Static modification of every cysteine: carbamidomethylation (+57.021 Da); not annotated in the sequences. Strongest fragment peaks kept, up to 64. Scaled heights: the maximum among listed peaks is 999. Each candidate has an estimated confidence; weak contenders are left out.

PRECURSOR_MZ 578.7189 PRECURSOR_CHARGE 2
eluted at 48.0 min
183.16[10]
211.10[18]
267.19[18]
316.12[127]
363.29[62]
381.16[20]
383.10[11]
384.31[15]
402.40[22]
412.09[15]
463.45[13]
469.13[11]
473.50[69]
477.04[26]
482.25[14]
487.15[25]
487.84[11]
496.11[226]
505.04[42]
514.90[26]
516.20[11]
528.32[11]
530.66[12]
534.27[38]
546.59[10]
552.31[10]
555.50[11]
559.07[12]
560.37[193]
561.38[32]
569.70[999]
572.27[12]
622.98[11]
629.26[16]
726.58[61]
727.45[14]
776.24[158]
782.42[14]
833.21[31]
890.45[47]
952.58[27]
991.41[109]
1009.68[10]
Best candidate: HNCCGFGGTF (99%)
Matched intensity: 63%
Bonds covered: 4 of 9
Protein: Lactate utilization protein A (lutA, O07020)
Position in protein: 168-177
Species: Bacillus subtilis
Cleavage: one end was not made by the enzyme
Residues whose order the peaks leave open: H1-F6
Assigned peaks: 267.19 -> y2 +TF, 381.16 -> y4 +GG, 776.24 -> b6, 833.21 -> b7 +G, 890.45 -> b8 +G, 991.41 -> b9 +T, 496.11 -> b9^2+, 363.29 -> y4-18, 569.70 -> prec-18^2+

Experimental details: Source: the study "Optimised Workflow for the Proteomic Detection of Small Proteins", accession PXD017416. organism=Bacillus subtilis subsp. subtilis str. 168. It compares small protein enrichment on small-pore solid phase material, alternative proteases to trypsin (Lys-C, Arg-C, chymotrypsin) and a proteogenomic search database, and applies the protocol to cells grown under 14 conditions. Recorded for this sample: strain: 168 trp+; material: cells; extract: trypsin digest; method: LTQ Orbitrap Elite, CID. Digestion was done with trypsin. Frag. method: CID. The fragment scans are low resolution (about ±0.5 m/z).